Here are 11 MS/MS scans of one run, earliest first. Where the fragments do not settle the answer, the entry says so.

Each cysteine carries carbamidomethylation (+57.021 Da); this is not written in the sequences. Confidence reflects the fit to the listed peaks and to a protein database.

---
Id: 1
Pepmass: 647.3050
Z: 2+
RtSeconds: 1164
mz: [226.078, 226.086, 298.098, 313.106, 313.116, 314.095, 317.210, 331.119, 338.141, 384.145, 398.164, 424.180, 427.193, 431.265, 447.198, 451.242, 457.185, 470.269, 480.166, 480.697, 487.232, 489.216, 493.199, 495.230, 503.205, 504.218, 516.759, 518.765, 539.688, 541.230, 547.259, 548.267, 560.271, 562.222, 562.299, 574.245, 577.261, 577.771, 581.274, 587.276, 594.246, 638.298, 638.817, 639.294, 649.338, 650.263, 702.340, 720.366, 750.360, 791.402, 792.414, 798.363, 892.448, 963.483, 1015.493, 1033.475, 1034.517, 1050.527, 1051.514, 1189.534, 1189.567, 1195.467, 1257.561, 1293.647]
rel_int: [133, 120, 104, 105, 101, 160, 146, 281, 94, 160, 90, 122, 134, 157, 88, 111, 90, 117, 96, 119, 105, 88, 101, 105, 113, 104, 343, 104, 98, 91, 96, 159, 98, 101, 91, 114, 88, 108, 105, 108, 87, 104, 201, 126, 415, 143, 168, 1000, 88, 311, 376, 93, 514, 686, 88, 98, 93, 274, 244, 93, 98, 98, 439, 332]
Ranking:
  NQ[Deamidated]SATAASMNAVK 0.55
  N[Deamidated]QSATAASMNAVK 0.35
Source protein: Flagellin FljK (fljK, P18913); Protein's organism: Caulobacter vibrioides; Precursor neutral mass: 1292.595 Da
Annotation, assuming the first: b2-H2O at 226.078, b3-H2O at 313.116, b3-NH3 at 314.095, y3 at 317.210, b3 at 331.119, b4-H2O at 384.145, y4 at 431.265, b5 at 503.205, y11-H2O^2 at 516.759, y5 at 562.299, b6 at 574.245, y12-H2O^2 at 581.274, p-H2O^2 at 638.298, y6 at 649.338, y7 at 720.366, y8 at 791.402, y9 at 892.448, y10 at 963.483, y11-NH3 at 1033.475, y11 at 1050.527

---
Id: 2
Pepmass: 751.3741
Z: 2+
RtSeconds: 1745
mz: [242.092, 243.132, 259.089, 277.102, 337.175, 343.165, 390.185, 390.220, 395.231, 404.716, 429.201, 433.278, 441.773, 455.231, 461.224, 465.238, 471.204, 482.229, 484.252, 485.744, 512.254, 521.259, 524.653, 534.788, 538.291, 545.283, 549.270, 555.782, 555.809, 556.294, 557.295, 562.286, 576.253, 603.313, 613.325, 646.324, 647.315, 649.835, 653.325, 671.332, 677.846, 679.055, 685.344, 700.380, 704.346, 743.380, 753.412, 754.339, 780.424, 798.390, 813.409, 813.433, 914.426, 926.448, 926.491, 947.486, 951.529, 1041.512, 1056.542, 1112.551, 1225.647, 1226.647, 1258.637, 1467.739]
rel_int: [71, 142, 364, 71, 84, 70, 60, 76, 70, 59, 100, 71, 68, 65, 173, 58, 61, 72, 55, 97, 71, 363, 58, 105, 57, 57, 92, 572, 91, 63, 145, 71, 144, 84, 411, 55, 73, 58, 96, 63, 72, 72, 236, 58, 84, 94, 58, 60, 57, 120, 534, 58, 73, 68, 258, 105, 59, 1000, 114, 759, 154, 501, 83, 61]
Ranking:
  KALDQEQLDALEE 0.99
Precursor error: +1.9 ppm; Source protein: Signal recognition particle receptor FtsY (ftsY, A0A0H3CEE0); Protein's organism: Caulobacter vibrioides; Precursor neutral mass: 1500.734 Da
Annotation: int(LE) at 243.132, y2-H2O at 259.089, y2 at 277.102, y3 at 390.185, int(DALE) at 429.201, b8-NH3^2 at 455.231, y4 at 461.224, b9-H2O^2 at 512.254, b9^2 at 521.259, b5-H2O at 538.291, y5 at 576.253, b11^2 at 613.325, y6-H2O at 671.332, b12^2 at 677.846, b6 at 685.344, b7 at 813.409, b8 at 926.491, b9 at 1041.512, b10 at 1112.551, b11 at 1225.647

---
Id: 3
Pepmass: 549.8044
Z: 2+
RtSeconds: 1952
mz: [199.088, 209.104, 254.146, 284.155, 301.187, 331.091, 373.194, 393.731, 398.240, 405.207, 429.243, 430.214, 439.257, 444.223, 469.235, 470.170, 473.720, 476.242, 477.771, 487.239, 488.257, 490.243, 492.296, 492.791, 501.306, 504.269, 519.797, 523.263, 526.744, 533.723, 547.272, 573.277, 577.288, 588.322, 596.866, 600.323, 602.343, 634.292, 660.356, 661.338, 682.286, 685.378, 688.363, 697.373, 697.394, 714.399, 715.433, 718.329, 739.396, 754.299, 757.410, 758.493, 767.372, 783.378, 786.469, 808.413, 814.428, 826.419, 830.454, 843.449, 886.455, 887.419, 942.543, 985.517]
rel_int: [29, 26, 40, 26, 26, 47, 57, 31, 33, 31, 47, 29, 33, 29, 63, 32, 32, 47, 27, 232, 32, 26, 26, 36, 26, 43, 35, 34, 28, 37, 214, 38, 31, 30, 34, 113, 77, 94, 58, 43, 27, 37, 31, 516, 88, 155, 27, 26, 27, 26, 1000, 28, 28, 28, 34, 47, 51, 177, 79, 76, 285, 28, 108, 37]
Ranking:
  IVEVDLEGPK 0.40
  something unlisted 0.60
Precursor neutral mass: 1097.594 Da
Annotation: y3 at 301.187, y7-H2O at 739.396, y7 at 757.410, y8 at 886.455, y9 at 985.517

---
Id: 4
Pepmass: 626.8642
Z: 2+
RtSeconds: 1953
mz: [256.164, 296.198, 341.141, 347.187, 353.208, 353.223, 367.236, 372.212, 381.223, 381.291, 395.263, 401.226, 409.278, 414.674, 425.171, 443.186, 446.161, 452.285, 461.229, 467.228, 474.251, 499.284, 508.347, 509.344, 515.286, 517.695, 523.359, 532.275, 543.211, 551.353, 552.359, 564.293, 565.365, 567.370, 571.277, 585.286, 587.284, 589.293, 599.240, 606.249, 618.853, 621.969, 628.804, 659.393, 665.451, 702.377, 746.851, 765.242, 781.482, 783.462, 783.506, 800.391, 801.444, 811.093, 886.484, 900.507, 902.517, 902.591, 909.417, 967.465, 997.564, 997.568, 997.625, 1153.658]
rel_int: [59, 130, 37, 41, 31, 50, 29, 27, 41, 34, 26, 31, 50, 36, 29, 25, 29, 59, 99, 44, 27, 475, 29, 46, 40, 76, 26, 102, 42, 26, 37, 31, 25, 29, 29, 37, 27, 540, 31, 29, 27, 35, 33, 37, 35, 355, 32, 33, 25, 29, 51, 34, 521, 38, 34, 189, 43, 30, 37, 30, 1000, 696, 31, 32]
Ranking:
  VGVPVVIGAGGAEK 0.99
Precursor error: -3.9 ppm; Source protein: Malate dehydrogenase (mdh, B8GVT2); Protein's organism: Caulobacter vibrioides; Precursor neutral mass: 1251.714 Da
Annotation: b3 at 256.164, int(VPV) at 296.198, y3 at 347.187, b4 at 353.223, int(VPVV) at 395.263, y9^2 at 401.226, int(PVVI) at 409.278, b5 at 452.285, y5 at 461.229, y11^2 at 499.284, a6 at 523.359, y6 at 532.275, b6 at 551.353, y7-H2O at 571.277, y7 at 589.293, y8 at 702.377, y9 at 801.444, y10 at 900.507, y11 at 997.568, y13 at 1153.658

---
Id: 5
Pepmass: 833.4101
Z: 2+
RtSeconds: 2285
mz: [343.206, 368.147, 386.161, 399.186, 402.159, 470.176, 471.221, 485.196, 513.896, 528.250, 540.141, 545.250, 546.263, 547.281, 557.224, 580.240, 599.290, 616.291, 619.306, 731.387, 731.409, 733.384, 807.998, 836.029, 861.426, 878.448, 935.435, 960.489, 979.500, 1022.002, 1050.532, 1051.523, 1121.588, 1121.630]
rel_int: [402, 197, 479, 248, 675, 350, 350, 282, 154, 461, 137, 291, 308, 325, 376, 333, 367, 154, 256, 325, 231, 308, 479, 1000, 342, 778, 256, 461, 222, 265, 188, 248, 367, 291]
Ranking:
  GADSTLAATFLNQNSR 0.85
  something unlisted 0.15
Precursor error: -3.7 ppm; Source protein: Autotransporter protein (CCNA_00290, A0A0H3C5K7); Protein's organism: Caulobacter vibrioides; Precursor neutral mass: 1664.806 Da
Annotation: b6 at 545.250, b7 at 616.291, y6 at 731.387, y7-NH3 at 861.426, y7 at 878.448, b10 at 935.435, y8 at 979.500, y9 at 1050.532, y10 at 1121.588

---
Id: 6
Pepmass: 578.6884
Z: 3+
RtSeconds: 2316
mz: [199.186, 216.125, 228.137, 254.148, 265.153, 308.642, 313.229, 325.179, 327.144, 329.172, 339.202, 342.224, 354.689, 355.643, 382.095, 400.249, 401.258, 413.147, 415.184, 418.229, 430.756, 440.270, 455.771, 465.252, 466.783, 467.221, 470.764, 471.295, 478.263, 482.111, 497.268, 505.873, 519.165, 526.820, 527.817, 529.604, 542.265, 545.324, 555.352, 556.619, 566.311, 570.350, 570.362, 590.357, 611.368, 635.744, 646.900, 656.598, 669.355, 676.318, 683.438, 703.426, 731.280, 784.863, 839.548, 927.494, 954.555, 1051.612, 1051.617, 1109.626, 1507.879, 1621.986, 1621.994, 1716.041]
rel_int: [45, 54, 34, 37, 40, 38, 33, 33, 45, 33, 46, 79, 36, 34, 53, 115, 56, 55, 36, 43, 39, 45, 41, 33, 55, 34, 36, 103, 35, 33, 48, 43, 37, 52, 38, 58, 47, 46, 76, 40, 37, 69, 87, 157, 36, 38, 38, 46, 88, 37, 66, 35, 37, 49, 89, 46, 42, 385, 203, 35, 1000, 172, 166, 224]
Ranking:
  LLSQLKPN[Deamidated]GVLVAPVGK 0.98
Precursor error: -1.0 ppm; Source protein: Protein-L-isoaspartate O-methyltransferase (pcm, B8GX51); Protein's organism: Caulobacter vibrioides; Precursor neutral mass: 1733.043 Da
Annotation: int(PVG) at 254.148, b6^2 at 342.224, y4 at 400.249, y5 at 471.295, b5 at 555.352, y6 at 570.362, y12^2 at 590.357, y13^2 at 646.900, b6 at 683.438, y9 at 839.548, y10 at 954.555, b10 at 1051.612, y15 at 1507.879

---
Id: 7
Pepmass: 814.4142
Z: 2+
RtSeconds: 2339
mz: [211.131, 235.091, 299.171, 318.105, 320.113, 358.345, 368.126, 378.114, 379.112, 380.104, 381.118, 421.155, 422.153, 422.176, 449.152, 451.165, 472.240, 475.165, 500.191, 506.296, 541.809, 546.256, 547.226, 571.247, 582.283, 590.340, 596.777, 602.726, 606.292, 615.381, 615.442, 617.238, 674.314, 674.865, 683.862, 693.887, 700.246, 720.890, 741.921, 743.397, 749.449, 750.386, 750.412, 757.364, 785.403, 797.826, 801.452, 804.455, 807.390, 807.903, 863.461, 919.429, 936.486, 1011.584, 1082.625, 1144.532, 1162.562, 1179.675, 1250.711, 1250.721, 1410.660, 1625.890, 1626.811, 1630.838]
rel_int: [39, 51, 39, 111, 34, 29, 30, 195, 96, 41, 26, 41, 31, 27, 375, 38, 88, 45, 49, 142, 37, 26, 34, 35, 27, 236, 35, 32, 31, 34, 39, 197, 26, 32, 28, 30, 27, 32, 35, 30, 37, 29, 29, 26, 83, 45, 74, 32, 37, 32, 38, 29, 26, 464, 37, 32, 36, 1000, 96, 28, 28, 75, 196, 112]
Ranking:
  MMDAPAPLDANAIVAK 0.90
Precursor error: +1.8 ppm; Source protein: PiuB-related membrane protein (CCNA_03616, A0A0H3CDU1); Protein's organism: Caulobacter vibrioides; Precursor neutral mass: 1626.814 Da
Annotation: a2 at 235.091, int(NAI) at 299.171, b3 at 378.114, a4 at 421.155, b4 at 449.152, y10^2 at 506.296, y11^2 at 541.809, y12^2 at 590.340, y6 at 615.381, b6 at 617.238, y14-NH3^2 at 674.865, y8 at 801.452, y10 at 1011.584, y11 at 1082.625, y12 at 1179.675, y13 at 1250.711, b14 at 1410.660

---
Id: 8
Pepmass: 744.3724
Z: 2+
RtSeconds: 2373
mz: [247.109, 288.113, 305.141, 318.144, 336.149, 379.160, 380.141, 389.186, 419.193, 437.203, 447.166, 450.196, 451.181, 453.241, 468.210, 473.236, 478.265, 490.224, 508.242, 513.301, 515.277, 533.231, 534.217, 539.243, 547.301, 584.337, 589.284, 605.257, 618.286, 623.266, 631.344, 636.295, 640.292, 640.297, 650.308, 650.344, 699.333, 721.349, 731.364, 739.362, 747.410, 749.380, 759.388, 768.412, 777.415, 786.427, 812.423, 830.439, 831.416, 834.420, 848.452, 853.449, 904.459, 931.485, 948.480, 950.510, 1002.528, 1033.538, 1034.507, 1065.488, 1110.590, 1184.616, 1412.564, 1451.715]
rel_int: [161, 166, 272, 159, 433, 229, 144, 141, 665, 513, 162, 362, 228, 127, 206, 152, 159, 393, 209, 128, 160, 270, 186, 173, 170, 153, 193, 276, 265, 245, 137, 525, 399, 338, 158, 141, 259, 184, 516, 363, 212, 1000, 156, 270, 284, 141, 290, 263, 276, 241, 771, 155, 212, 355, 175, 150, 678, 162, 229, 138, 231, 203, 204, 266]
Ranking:
  AYTTAQLVTAYTNA 0.99
Precursor error: -0.1 ppm; Source protein: S-layer protein (rsaA, P35828); Protein's organism: Caulobacter vibrioides; Precursor neutral mass: 1486.730 Da
Annotation: y3 at 305.141, b3-H2O at 318.144, b3 at 336.149, int(YTN) at 379.160, b4-H2O at 419.193, b4 at 437.203, y4-H2O at 450.196, y4-NH3 at 451.181, y4 at 468.210, b5-H2O at 490.224, b5 at 508.242, y5 at 539.243, b6-H2O at 618.286, y6-NH3 at 623.266, b6 at 636.295, y6 at 640.292, y7-H2O at 721.349, b7-H2O at 731.364, y7 at 739.362, b7 at 749.380, b8-H2O at 830.439, b8-NH3 at 831.416, y8-H2O at 834.420, b8 at 848.452, b9-H2O at 931.485, b10-H2O at 1002.528, y10-H2O at 1033.538, y10-NH3 at 1034.507

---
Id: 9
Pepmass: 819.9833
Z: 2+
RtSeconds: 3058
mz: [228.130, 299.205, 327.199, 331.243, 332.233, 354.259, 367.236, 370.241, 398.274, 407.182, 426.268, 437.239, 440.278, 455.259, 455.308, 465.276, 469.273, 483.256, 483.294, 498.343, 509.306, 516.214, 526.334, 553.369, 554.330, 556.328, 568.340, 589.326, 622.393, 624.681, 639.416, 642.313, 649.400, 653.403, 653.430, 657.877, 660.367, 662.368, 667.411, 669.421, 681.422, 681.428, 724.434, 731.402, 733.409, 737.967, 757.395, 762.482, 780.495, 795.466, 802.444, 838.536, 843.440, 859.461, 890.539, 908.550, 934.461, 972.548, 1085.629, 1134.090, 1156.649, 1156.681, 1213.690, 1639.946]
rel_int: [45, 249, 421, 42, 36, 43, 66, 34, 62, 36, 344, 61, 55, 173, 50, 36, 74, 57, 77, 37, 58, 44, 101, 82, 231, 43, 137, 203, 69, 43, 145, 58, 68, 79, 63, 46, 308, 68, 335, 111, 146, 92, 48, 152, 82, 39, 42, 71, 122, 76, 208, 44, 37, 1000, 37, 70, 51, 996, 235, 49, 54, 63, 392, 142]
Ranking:
  VGAVVGALLGAAAGSNLAK 0.99
Precursor error: +3.4 ppm; Source protein: SH3 domain protein (CCNA_03169, A0A0H3CAX6); Protein's organism: Caulobacter vibrioides; Precursor neutral mass: 1637.952 Da
Annotation: b3 at 228.130, a4 at 299.205, b4 at 327.199, a5 at 398.274, b5 at 426.268, b6-H2O at 465.276, b6 at 483.294, a7 at 526.334, b7 at 554.330, y6 at 589.326, a8 at 639.416, b8-H2O at 649.400, y7 at 660.367, b8 at 667.411, y8 at 731.402, y17-NH3^2 at 733.409, b9-H2O at 762.482, b9 at 780.495, y9 at 802.444, y10 at 859.461, b11-H2O at 890.539, b11 at 908.550, y11 at 972.548, y12 at 1085.629, y13 at 1156.681, y14 at 1213.690

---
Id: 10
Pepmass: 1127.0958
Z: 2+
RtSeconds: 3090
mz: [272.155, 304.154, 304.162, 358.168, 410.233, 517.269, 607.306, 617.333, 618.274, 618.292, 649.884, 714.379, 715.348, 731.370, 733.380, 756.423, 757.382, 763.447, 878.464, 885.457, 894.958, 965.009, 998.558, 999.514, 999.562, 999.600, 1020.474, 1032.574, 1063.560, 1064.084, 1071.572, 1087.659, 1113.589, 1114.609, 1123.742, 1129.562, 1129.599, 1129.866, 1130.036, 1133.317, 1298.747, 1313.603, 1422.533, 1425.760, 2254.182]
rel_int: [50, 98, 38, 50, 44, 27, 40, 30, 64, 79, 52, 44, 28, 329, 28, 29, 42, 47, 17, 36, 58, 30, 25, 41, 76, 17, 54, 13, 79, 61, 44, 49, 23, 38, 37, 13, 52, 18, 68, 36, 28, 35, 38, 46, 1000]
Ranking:
  GAPTYQLPAGIADPATLVNVER 0.85
  something unlisted 0.15
Precursor error: -1.4 ppm; Source protein: Ferrichrome-iron receptor (CCNA_01856, A0A0H3C999); Protein's organism: Caulobacter vibrioides; Precursor neutral mass: 2252.177 Da
Annotation: y2 at 304.162, y4 at 517.269, b6 at 618.292, b7 at 731.370, y9 at 998.558, y10 at 1113.589, y14 at 1425.760

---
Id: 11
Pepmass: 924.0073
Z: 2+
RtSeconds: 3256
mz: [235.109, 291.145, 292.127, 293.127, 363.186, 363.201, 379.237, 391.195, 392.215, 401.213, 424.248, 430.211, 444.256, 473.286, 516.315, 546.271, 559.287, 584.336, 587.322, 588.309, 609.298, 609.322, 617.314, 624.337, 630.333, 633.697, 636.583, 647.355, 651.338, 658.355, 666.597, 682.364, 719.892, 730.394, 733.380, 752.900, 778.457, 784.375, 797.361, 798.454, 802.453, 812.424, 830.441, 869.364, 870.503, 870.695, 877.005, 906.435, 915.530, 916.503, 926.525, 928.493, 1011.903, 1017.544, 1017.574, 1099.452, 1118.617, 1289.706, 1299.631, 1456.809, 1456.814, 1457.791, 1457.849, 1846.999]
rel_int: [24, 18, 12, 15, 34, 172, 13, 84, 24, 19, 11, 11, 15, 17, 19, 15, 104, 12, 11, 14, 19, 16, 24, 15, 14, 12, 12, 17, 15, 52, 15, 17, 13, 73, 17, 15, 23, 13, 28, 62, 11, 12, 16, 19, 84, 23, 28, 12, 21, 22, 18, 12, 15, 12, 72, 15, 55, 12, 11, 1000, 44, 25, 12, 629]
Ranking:
  YAGVPAGLTFAPSLVIDR 0.85
  something unlisted 0.15
Precursor error: +0.6 ppm; Source protein: Ferrichrome-iron receptor (CCNA_01856, A0A0H3C999); Protein's organism: Caulobacter vibrioides; Precursor neutral mass: 1846.000 Da
Annotation: b2 at 235.109, b3 at 292.127, a4 at 363.201, b4 at 391.195, b6 at 559.287, y16-NH3^2 at 798.454, b9-H2O at 812.424, b9 at 830.441, y8 at 870.503, y9 at 1017.574, y10 at 1118.617, y14 at 1456.814, p at 1846.999

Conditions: Organism of origin: Caulobacter vibrioides NA1000. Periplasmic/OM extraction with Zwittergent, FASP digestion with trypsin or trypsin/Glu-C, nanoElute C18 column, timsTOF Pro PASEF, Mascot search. enzyme=trypsin. Data acquired on timsTOF Pro.